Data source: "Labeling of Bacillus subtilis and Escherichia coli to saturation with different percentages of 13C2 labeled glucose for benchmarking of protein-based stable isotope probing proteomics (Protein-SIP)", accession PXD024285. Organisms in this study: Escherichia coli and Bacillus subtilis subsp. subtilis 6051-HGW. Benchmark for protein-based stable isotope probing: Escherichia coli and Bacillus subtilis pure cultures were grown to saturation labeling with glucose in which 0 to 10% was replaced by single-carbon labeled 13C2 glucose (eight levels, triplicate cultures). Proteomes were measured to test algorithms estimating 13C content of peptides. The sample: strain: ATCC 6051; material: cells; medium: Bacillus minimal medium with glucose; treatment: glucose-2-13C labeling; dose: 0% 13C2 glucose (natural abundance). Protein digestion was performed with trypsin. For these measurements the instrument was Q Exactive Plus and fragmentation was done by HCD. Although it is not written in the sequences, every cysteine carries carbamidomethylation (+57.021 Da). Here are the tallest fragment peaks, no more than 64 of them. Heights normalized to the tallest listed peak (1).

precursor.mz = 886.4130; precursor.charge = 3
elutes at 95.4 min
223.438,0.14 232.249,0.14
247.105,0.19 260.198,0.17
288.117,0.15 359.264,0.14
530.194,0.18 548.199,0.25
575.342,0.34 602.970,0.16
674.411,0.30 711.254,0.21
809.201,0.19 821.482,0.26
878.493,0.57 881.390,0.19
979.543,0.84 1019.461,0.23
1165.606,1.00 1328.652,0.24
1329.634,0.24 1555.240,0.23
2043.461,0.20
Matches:
#1 QYGDTYVATADGSYGETGFVTDVIK (prob. 90%)
Modifications: none; Calculated mass: 2656.2181 Da; Precursor error: -0.3 ppm; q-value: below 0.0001; Species: Bacillus subtilis; Measured neutral mass: 2656.217 Da; Order not shown by the fragments: Q1-S13, G15-E16, T21-D22, I24-K25
Marked peaks: 260.198 -> y2; 288.117 -> TAD internal; 359.264 -> y3; 548.199 -> b5-NH3; 575.342 -> y5; 674.411 -> y6; 711.254 -> b6-NH3; 821.482 -> y7; 878.493 -> y8; 979.543 -> y9; 1165.606 -> y11; 1328.652 -> y12